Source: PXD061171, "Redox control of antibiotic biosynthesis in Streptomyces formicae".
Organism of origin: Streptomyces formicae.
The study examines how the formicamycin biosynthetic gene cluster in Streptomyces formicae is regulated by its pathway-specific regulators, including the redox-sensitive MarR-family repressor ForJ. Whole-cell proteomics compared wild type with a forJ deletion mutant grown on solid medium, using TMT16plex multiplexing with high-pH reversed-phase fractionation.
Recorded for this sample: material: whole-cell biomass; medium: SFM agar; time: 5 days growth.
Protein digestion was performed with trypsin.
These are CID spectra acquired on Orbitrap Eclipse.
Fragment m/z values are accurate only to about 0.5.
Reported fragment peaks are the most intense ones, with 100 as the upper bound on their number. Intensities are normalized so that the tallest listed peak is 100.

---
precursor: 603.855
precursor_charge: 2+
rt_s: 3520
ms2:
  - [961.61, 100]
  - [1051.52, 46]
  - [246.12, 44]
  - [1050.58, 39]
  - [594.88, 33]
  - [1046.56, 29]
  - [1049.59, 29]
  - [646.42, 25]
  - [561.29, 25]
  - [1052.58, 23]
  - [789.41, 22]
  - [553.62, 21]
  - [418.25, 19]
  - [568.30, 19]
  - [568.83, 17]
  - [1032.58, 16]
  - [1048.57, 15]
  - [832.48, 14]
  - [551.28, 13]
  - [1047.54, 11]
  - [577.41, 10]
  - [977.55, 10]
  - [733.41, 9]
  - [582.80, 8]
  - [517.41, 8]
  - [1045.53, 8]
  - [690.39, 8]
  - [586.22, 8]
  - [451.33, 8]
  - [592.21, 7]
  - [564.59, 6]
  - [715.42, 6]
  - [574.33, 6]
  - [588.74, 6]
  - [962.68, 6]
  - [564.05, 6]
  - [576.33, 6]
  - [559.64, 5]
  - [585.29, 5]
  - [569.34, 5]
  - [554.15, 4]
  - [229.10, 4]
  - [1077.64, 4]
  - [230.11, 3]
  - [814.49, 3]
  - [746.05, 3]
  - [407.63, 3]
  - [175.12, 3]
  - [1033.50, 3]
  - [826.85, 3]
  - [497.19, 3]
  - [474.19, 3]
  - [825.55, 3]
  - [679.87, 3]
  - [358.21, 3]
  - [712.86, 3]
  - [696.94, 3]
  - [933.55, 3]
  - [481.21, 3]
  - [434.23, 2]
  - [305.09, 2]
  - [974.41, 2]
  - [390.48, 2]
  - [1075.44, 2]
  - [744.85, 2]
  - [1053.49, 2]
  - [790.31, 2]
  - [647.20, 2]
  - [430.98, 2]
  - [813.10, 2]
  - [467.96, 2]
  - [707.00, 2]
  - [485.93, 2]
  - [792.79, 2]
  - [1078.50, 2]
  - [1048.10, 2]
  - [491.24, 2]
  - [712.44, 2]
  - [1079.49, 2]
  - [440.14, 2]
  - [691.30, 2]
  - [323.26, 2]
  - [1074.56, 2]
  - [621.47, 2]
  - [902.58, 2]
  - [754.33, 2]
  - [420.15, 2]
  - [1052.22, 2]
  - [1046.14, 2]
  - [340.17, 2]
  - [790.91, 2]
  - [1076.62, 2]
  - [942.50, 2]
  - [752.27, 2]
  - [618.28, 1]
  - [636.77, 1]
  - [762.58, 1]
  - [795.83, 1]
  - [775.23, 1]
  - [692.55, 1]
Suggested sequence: [TMTpro]-LVESVEAR 99%
Modified residues: a TMTpro tag on the N-terminus | Formula: C46[13C]7H92N12[15N]2O17 | Protein: ATPase involved in DNA repair (KY5_1296, A0A291Q4B5) | Residues: 100-107 | Residues the ladder does not order: none
Fragment assignments:
* 175.12 = y1
* 246.12 = y2
* 358.21 = y3-NH3
* 418.25 = b1
* 474.19 = y4
* 517.41 = b2
* 561.29 = y5
* 594.88 = precursor-H2O++
* 646.42 = b3
* 690.39 = y6
* 691.30 = y6 13C
* 715.42 = b4-H2O
* 733.41 = b4
* 789.41 = y7
* 790.31 = y7 13C
* 814.49 = b5-H2O
* 832.48 = b5
* 933.55 = a6
* 961.61 = b6
* 962.68 = b6 13C
* 1032.58 = b7
* 1033.50 = b7 13C